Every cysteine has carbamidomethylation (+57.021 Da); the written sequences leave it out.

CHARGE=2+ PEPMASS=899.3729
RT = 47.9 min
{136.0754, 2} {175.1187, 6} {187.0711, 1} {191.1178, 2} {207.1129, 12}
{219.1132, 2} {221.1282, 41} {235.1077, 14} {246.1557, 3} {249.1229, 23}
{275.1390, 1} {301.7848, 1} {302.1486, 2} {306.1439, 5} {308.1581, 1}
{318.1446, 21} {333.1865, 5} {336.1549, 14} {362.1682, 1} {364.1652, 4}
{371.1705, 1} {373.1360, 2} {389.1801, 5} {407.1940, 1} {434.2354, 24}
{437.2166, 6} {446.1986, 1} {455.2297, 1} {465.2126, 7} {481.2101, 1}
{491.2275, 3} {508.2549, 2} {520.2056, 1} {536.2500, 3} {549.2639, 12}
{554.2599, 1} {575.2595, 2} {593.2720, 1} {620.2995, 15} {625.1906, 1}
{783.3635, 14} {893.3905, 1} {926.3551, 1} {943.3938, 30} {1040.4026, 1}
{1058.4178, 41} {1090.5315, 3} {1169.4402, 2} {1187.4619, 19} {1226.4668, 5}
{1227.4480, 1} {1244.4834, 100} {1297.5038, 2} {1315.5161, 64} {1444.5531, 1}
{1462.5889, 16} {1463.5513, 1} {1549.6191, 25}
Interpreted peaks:
- y1 +R, 175.1187
- y2 +A, 246.1557
- y3 +S, 333.1865
- y4 +T, 434.2354
- y5 +D, 549.2639
- y6 +A, 620.2995
- y7 +Y, 783.3635
- y8 +C, 943.3938
- y9 +D, 1058.4178
- y10 +E, 1187.4619
- y11 +G, 1244.4834
- y12 +A, 1315.5161
- y13 +F, 1462.5889
- y14 +S, 1549.6191
- b2 +TF, 249.1229
- b3 +S, 336.1549
- b5 +FA, 554.2599
- y9-H2O, 1040.4026
- y11-H2O, 1226.4668
- y11-NH3, 1227.4480
- y12-H2O, 1297.5038
- b3-H2O, 318.1446
- b4-H2O, 465.2126
- b5-H2O, 536.2500
- b6-H2O, 593.2720
- a2, 221.1282
- a3, 308.1581
- internal-GE, 187.0711
- internal-FA-CO, 191.1178
- internal-FS-CO, 207.1129
- internal-FA, 219.1132
- internal-FS, 235.1077
- internal-SFA, 306.1439
- internal-AGED, 373.1360
- immonium Y, 136.0754
Proposed sequence: TFSFAGEDCYADTSAR
Probability: 0.99
Modified residues: only the fixed ones
Chemical formula: C76H108N20O29S
Calculated monoisotopic mass: 1796.7312 Da
Mass error: +0.0 ppm
Bond coverage: 14 of 15
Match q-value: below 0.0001
Source protein: ARP5 protein (SMACR_00961, A0A8S8ZTG8)
Position in protein: 94-109
Organism: Sordaria macrospora
Precursor neutral mass: 1796.731 Da
Order taken from the database: T1-F2

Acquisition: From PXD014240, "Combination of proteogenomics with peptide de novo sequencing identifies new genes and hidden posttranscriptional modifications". The sample material stems from Sordaria macrospora. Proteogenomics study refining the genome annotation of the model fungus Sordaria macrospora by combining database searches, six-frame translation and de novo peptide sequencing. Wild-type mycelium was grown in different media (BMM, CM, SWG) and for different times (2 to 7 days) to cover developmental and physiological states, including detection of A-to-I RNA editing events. Recorded for this sample: strain: R19027 (wild type); genotype: wild type; genome: PRJNA391581; material: mycelium; time: 7 days; medium: BMM liquid medium; method: trypsin digestion, pH 8. Enzymatic digestion was performed using trypsin.